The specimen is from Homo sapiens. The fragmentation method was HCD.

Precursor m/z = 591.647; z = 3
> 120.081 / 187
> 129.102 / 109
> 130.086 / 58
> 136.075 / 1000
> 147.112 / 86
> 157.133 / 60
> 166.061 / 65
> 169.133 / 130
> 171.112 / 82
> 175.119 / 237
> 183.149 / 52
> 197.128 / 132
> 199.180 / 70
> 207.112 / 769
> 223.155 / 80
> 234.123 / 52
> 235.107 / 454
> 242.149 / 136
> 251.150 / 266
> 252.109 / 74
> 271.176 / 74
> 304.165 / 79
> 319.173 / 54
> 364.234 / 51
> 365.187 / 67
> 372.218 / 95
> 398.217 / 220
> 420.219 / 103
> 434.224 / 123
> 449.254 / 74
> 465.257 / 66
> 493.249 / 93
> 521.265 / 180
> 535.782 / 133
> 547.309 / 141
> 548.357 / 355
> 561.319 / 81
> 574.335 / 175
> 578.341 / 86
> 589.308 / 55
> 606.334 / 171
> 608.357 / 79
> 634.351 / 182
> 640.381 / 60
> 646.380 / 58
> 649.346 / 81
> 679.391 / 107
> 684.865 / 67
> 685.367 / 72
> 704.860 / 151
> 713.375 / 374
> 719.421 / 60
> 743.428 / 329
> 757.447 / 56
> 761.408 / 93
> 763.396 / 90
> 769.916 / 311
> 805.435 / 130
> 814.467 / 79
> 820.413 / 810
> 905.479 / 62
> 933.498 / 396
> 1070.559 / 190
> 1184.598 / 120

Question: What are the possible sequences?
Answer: {"YALGALNHLGELTTSGR": "almost certain, 99%"}

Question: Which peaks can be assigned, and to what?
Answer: 136.075: immonium Y; 820.413: y8; 207.112: a2; 235.107: b2; 933.498: y9; 713.375: y14++; 769.916: y15++; 251.150: int HL; 175.119: y1; 1070.559: y10; 634.351: y6; 521.265: y5; 704.860: y14-NH3++; 242.149: int ALG; 535.782: y10++; 805.435: y16++; 1184.598: y11; 420.219: y4; 761.408: y15-NH3++; 763.396: y7; 171.112: int LG; 649.346: y12++; 223.155: int HL-CO; 252.109: int NH; 685.367: b7-H2O; 684.865: y13++; 319.173: y3

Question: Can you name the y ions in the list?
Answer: y1, y3, y4, y5, y6, y7, y8, y9, y10, y11, y12, y13, y14, y15 and y16.

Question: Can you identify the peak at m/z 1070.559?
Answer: That's y10 at m/z 1070.559, in other words the last 10 residues (HLGELTTSGR), charge 1+.

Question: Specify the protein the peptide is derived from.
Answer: Pre-mRNA-splicing factor ATP-dependent RNA helicase DHX16 (DHX16, O60231), residues 797 to 813.

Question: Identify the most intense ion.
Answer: mz=136.075; ion=immonium Y; description=the immonium ion of tyrosine